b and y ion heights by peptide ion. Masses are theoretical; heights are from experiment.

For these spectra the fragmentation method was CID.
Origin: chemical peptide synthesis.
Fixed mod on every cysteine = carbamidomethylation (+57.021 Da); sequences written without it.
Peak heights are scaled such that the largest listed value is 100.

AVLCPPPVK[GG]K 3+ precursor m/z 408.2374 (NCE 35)
171.113: 16% = b2
284.197: 5% = b3
341.716: 3% = y5++
389.251: 15% = y2
390.242: 48% = y6++
444.228: 6% = b4
470.258: 24% = y7++
488.319: 4% = y3
526.800: 100% = y8++
541.280: 4% = b5
576.334: 2% = y9++
585.372: 10% = y4
638.333: 2% = b6
682.425: 1% = y5
779.477: 18% = y6

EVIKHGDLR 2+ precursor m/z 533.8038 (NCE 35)
175.119: 7% = y1
229.118: 5% = b2
288.203: 100% = y2
299.159: 2% = y5++
342.202: 3% = b3
363.206: 2% = y6++
403.230: 1% = y3
419.748: 8% = y7++
460.251: 9% = y4
469.283: 7% = y8++
470.297: 4% = b4
597.310: 32% = y5
664.378: 1% = b6
725.405: 7% = y6
779.405: 69% = b7
838.489: 3% = y7
892.489: 2% = b8

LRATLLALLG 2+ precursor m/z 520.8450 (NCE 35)
189.123: 4% = y2
302.207: 1% = y3
426.787: 30% = b8++
483.329: 100% = b9++
668.445: 2% = b6
739.482: 5% = b7
852.567: 27% = b8

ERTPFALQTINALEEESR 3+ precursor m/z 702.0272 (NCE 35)
262.151: 12% = y2
325.143: 1% = y5++
351.682: 3% = b6++
381.685: 1% = y6++
387.199: 1% = b3
391.194: 16% = y3
408.224: 18% = b7++
417.204: 3% = y7++
472.253: 21% = b8++
474.225: 7% = y8++
484.251: 3% = b4
520.236: 34% = y4
522.777: 37% = b9++
530.767: 12% = y9++
579.319: 58% = b10++
581.291: 15% = y10++
631.320: 19% = b5
636.341: 39% = b11++
645.320: 15% = y11++
649.279: 61% = y5
671.859: 79% = b12++
702.357: 1% = b6
728.401: 55% = b13++
737.381: 3% = y13++
762.363: 49% = y6
792.923: 43% = b14++
815.441: 19% = b7
833.400: 30% = y7
857.444: 27% = b15++
859.441: 7% = y15++
909.965: 3% = y16++
921.965: 27% = b16++
943.500: 13% = b8
947.443: 100% = y8
965.481: 25% = b17++
1044.547: 9% = b9
1060.527: 16% = y9
1157.631: 7% = b10
1161.575: 16% = y10
1271.674: 3% = b11
1289.633: 1% = y11

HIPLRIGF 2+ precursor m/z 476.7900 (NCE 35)
166.086: 2% = y1
223.108: 34% = y2
251.150: 47% = b2
394.250: 2% = b7++
408.261: 2% = y7++
702.430: 100% = y6
787.494: 1% = b7
815.514: 2% = y7

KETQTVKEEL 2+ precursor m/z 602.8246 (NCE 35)
258.145: 13% = b2
261.145: 4% = y2
359.193: 7% = b3
359.703: 1% = y6++
390.187: 6% = y3
408.235: 4% = b7++
423.732: 2% = y7++
472.756: 25% = b8++
487.251: 10% = b4
518.282: 59% = y4
537.277: 100% = b9++
588.299: 7% = b5
617.350: 14% = y5
687.367: 78% = b6
718.398: 23% = y6
815.462: 48% = b7
846.457: 5% = y7
944.505: 29% = b8
947.504: 45% = y8
1073.547: 3% = b9
1076.547: 34% = y9

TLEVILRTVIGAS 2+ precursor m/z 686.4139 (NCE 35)
215.139: 2% = b2
234.108: 4% = y3
344.182: 15% = b3
347.193: 12% = y4
352.208: 1% = y7++
408.751: 1% = y8++
443.250: 7% = b4
446.261: 4% = y5
463.787: 2% = b8++
513.321: 7% = b9++
547.309: 10% = y6
556.334: 14% = b5
569.863: 30% = b10++
579.348: 6% = y11++
598.374: 30% = b11++
633.893: 100% = b12++
635.890: 19% = y12++
669.418: 46% = b6
703.410: 11% = y7
816.494: 11% = y8
825.519: 7% = b7
926.567: 8% = b8
929.578: 5% = y9
1025.635: 44% = b9
1028.646: 14% = y10
1138.719: 51% = b10
1157.689: 5% = y11
1195.741: 2% = b11

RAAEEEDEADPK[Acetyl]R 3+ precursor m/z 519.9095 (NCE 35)
175.119: 4% = y1
221.642: 18% = y3++
279.138: 8% = b5++
299.183: 2% = b3
314.674: 8% = y5++
343.659: 3% = b6++
345.224: 10% = y2
379.196: 4% = y6++
401.172: 12% = b7++
428.225: 6% = b4
436.709: 12% = y7++
442.277: 71% = y3
465.694: 40% = b8++
501.212: 100% = b9++
557.268: 50% = b5
558.726: 61% = b10++
565.752: 1% = y9++
607.252: 2% = b11++
628.341: 27% = y5
630.273: 5% = y10++
665.792: 4% = y11++
686.310: 13% = b6
692.305: 9% = b12++
701.310: 3% = y12++
757.384: 3% = y6
801.337: 10% = b7
872.411: 1% = y7
930.380: 8% = b8
1001.417: 3% = b9

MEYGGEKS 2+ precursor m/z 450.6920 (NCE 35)
234.145: 4% = y2
261.090: 48% = b2
320.650: 2% = y6++
363.187: 1% = y3
385.172: 5% = y7++
398.171: 11% = b7++
420.209: 5% = y4
424.154: 10% = b3
477.230: 19% = y5
481.175: 1% = b4
640.294: 100% = y6
667.239: 10% = b6
769.336: 17% = y7
795.334: 10% = b7

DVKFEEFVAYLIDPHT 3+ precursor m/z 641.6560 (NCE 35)
235.106: 4% = y4++
257.124: 6% = y2
343.198: 2% = b3
348.190: 2% = y6++
354.177: 26% = y3
429.721: 4% = y7++
465.240: 3% = y8++
469.204: 39% = y4
497.748: 9% = b8++
514.774: 1% = y9++
533.266: 13% = b9++
582.288: 42% = y5
614.798: 21% = b10++
619.309: 6% = b5
652.830: 2% = y11++
671.340: 75% = b11++
695.372: 16% = y6
727.882: 100% = b12++
748.351: 2% = b6
785.395: 18% = b13++
858.436: 10% = y7
895.420: 4% = b7
902.451: 4% = b15++
929.473: 4% = y8
994.488: 6% = b8
1065.525: 9% = b9
1228.589: 7% = b10
1341.672: 3% = b11

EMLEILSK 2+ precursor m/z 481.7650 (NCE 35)
147.113: 4% = y1
234.145: 30% = y2
261.090: 10% = b2
347.229: 91% = y3
351.723: 16% = y6++
374.174: 3% = b3
417.244: 3% = y7++
460.313: 100% = y4
589.356: 32% = y5
616.301: 7% = b5
702.440: 23% = y6
729.385: 2% = b6
816.417: 2% = b7
833.480: 1% = y7

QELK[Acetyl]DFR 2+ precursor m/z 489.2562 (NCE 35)
175.119: 7% = y1
258.108: 4% = b2
271.153: 5% = b4++
304.164: 4% = y4++
322.187: 100% = y2
360.706: 32% = y5++
371.193: 20% = b3
402.200: 1% = b6++
425.227: 1% = y6++
437.214: 94% = y3
541.298: 1% = b4
607.320: 26% = y4
656.325: 45% = b5
720.404: 16% = y5
803.393: 2% = b6
849.446: 1% = y6

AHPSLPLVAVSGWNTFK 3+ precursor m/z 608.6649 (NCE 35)
209.103: 5% = b2
294.181: 5% = y2
358.708: 2% = b7++
395.229: 5% = y3
408.242: 24% = b8++
420.206: 4% = y7++
443.761: 72% = b9++
469.740: 12% = y8++
493.295: 100% = b10++
505.259: 10% = y9++
506.272: 7% = b5
509.272: 11% = y4
536.811: 99% = b11++
554.793: 4% = y10++
565.322: 11% = b12++
658.362: 18% = b13++
659.861: 3% = y12++
695.351: 30% = y5
715.383: 11% = b14++
716.409: 13% = b7
752.373: 67% = y6
765.907: 16% = b15++
808.446: 11% = y15++
815.477: 15% = b8
839.405: 86% = y7
886.515: 25% = b9
938.473: 12% = y8
985.583: 2% = b10
1009.510: 4% = y9

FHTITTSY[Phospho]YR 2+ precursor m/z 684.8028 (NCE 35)
285.135: 71% = b2
338.182: 3% = y2
386.182: 20% = b3
492.215: 1% = y7++
499.266: 10% = b4
542.739: 4% = y8++
581.212: 9% = y3
597.747: 2% = b9++
600.314: 10% = b5
611.269: 17% = y9++
668.244: 21% = y4
701.362: 3% = b6
769.292: 24% = y5
788.394: 3% = b7
870.339: 68% = y6
983.423: 44% = y7
1031.423: 3% = b8
1084.471: 100% = y8
1194.487: 5% = b9
1221.530: 2% = y9